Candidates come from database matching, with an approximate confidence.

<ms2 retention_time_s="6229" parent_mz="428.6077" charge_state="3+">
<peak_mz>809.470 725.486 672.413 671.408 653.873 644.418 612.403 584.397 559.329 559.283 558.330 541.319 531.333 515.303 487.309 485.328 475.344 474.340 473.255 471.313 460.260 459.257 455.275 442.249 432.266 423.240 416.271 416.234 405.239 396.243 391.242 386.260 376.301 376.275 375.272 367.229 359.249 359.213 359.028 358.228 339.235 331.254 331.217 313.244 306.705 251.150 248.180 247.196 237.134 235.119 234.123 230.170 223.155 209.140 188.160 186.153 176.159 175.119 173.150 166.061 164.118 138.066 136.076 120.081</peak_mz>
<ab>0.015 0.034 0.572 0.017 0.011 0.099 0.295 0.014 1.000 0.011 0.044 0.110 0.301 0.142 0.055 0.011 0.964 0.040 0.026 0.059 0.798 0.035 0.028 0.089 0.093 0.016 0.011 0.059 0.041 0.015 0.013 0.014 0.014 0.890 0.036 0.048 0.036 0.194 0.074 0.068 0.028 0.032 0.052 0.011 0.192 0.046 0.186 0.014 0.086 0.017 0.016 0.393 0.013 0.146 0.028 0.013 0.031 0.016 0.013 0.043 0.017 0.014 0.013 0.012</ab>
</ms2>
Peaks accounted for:
376.275  y1 +K(+229.16)
475.344  y2 +V
612.403  y3 +H
306.705  y3 2+
725.486  y4 +I
359.213  b1 +(+229.16)-E
460.260  b2 +T
559.329  b3 +V
672.413  b4 +I
809.470  b5 +H
405.239  b5 2+
359.249  y1-NH3
442.249  b2-H2O
541.319  b3-H2O
331.217  a1
432.266  a2
531.333  a3
644.418  a4
209.140  int. HV-CO
223.155  int. IH-CO
237.134  int. HV
251.150  int. IH
230.170  whole tag
Hits:
  (+229.16)-ETVIHVK(+229.16), 99%
Chemical formula: C53[13C]8H104N12[15N]2O15
Calculated monoisotopic mass: 1282.8015 Da
Precursor error: -0.2 ppm
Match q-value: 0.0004
From protein: Protein PALS1 (PALS1, Q8N3R9)
Protein positions: 345-351
Species: Homo sapiens
Precursor neutral mass: 1282.801 Da

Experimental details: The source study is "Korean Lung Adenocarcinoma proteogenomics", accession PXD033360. The sample derives from Homo sapiens. Conditions of this sample: material: lung tissue; clinical group: never-smoker lung adenocarcinoma without EGFR or ALK alteration; extract: tryptic peptides, high-pH reversed-phase fraction, global proteome; fraction: 20. Protein digestion was performed with trypsin. Measured on Q Exactive (HCD).